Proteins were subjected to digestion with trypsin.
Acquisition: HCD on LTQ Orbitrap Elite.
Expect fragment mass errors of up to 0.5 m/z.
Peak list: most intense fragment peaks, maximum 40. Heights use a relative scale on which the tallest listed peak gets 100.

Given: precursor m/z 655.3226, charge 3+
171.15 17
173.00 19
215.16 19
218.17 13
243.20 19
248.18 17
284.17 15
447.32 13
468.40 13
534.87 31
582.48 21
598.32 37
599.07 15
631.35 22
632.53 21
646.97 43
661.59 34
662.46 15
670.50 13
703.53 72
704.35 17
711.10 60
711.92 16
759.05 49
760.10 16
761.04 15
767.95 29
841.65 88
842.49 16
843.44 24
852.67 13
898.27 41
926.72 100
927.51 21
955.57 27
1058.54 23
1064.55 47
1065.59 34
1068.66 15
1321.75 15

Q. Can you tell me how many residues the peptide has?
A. 19 residues in total.

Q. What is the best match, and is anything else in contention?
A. GDANSVVGTVGDNFYHIAK 99%

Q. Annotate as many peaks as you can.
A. b2 = 173.00, y2 = 218.17, y4 = 468.40, y10++ = 582.48, y17+++ = 598.32, y5 = 631.35, y12++ = 661.59, y13++ = 711.10, y9 = 1064.55, y9 isotope = 1065.59, y12 = 1321.75

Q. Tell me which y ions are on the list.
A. y2, y4, y5, y9, y10, y12, y13 and y17.